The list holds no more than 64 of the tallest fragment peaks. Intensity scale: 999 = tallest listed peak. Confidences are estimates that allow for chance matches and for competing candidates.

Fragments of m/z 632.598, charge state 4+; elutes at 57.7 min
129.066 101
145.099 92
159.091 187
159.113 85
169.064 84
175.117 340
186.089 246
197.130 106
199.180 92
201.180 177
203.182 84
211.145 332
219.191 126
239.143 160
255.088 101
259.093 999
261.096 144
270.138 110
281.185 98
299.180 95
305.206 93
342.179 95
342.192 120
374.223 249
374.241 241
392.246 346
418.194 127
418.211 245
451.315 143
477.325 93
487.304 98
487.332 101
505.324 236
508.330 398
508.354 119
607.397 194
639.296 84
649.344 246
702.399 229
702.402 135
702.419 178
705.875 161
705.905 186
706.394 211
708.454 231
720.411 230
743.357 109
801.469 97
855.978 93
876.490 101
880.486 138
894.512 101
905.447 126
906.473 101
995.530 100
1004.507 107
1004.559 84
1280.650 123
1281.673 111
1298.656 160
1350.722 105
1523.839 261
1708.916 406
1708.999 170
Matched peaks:
y1: 175.117
b1: 392.246
y3: 418.194
a2: 477.325
b2: 505.324
y11²⁺: 649.344
b4-H2O: 702.402
y12²⁺: 705.875
b4: 720.411
y6: 743.357
b5-H2O: 801.469
b6: 876.490
y8-NH3: 995.530
b7: 1004.559
y11-NH3: 1280.650
y13: 1523.839
y15: 1708.916
Possible identities:
1) (itraq8)-SLQSVGQIIGEVLRPLDNER, near certain, 99%
Formula: C102[13C]7H187N32[15N]O35
Calculated mass: 2526.4073 Da
Share of listed intensity explained: 29%
Bond coverage: 11 of 19
Observed mass: 2526.363 Da

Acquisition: organism=Arachis hypogaea. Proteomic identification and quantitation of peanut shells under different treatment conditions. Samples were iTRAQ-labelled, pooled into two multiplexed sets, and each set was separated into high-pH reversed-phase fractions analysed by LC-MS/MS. The sample: run type: fraction series; material: shell; extract: high-pH reversed-phase peptide fraction; itraq channels: mixed treatment conditions. Digest: trypsin. Instrument of acquisition: TripleTOF 5600.